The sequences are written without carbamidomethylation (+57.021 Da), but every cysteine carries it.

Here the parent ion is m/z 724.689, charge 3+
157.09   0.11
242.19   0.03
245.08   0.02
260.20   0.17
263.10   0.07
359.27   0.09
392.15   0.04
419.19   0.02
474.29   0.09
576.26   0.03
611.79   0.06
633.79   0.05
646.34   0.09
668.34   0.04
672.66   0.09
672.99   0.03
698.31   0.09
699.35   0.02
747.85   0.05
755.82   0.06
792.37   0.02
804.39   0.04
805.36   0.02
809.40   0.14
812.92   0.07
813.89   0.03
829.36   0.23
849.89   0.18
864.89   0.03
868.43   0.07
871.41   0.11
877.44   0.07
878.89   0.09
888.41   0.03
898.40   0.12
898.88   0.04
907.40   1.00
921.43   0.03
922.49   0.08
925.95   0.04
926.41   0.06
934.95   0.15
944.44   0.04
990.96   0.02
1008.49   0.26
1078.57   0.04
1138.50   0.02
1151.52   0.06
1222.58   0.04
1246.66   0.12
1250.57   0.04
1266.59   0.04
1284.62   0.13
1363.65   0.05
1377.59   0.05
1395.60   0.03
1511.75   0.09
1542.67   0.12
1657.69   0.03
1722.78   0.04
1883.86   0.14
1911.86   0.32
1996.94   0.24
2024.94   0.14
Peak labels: -
Best match: no reliable match

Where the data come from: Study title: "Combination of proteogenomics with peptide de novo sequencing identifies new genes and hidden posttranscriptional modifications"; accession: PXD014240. Sample origin: Sordaria macrospora. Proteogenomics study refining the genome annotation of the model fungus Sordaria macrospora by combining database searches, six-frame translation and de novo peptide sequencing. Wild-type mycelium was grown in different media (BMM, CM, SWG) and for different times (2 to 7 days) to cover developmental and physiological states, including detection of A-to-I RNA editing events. Recorded for this sample: strain: R19027 (wild type); genotype: wild type; genome: PRJNA391581; material: mycelium; time: 7 days; medium: BMM liquid medium; method: trypsin digestion, pH 8. Enzyme used for proteolysis: trypsin.